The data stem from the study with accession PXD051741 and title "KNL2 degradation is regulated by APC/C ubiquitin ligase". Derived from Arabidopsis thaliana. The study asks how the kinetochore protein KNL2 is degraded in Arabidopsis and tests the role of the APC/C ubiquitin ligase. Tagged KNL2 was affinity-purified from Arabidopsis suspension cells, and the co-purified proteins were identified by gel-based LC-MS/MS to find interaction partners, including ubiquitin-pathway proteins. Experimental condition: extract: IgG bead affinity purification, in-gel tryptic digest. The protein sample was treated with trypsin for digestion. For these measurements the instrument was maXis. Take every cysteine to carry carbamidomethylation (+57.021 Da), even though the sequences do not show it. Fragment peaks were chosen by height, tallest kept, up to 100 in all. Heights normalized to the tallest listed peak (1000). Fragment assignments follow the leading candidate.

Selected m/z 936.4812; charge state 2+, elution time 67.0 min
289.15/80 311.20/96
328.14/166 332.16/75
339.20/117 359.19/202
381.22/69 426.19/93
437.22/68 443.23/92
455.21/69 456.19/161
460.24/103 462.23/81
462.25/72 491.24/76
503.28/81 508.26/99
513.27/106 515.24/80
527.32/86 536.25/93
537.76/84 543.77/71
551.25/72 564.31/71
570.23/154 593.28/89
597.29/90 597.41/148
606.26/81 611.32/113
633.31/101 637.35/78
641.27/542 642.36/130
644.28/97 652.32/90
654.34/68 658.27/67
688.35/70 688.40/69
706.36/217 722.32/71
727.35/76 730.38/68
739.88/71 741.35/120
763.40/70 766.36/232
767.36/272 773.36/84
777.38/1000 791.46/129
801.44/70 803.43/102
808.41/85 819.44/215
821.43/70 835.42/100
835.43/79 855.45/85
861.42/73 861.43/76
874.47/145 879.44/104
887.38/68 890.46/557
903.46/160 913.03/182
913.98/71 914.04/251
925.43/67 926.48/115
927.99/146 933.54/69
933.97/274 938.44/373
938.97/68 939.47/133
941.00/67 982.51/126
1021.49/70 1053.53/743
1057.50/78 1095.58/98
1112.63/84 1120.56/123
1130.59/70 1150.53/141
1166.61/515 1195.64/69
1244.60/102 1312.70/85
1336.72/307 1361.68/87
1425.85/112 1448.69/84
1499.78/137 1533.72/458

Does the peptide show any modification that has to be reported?
None to report.

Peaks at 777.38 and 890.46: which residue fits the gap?
The interval measures 113.08 and matches leucine or isoleucine (L/I), residue mass 113.08.

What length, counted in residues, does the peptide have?
It contains 17 residues.

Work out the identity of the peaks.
{"y8-NH3++": 437.22, "y4": 462.25, "a5": 508.26, "b5": 536.25, "b6": 593.28, "b7-H2O": 688.35, "b7": 706.36, "y7": 777.38, "b8": 819.44, "y15-H2O++": 835.42, "y8": 890.46, "b9": 982.51, "y9": 1053.53, "b10": 1095.58, "y10": 1166.61, "y12": 1336.72, "y13": 1499.78}

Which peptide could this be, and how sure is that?
LAMGYGLLYLPSMSEVK
Match confidence: 90%
Other contenders: -

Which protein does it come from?
DEAD-box ATP-dependent RNA helicase 18 (RH18, Q9FLB0), residues 460 to 476; the same sequence is also encoded elsewhere (other genes: 1).

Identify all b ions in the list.
b5, b6, b7, b8, b9 and b10.